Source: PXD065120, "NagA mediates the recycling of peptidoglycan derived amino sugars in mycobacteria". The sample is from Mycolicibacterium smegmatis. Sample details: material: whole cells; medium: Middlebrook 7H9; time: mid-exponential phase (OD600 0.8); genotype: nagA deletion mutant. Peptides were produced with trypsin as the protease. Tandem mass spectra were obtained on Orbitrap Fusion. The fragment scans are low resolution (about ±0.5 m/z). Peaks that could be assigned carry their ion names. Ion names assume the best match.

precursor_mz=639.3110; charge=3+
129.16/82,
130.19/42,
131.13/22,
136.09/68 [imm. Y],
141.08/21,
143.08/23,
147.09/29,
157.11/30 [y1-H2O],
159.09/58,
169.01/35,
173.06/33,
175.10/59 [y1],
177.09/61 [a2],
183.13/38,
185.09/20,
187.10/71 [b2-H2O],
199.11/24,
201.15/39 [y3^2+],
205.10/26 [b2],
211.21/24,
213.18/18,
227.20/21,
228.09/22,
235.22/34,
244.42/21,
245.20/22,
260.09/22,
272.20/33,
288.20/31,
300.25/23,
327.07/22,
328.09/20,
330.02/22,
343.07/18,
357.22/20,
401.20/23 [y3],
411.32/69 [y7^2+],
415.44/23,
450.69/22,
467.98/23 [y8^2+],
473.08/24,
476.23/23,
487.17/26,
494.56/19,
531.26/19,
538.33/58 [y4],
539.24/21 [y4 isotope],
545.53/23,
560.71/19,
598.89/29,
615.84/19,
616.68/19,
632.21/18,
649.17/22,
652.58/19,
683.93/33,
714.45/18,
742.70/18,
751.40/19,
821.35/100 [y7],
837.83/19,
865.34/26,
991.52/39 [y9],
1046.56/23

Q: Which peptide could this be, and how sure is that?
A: {"GFTLDEYVGLPADHPER": 0.99}

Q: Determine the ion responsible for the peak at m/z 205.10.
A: The ion b2 accounts for m/z 205.10: the first 2 residues (GF), charge 1+.

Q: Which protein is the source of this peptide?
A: Glucosamine-6-phosphate deaminase (nagB, A0QU88), residues 63 to 79.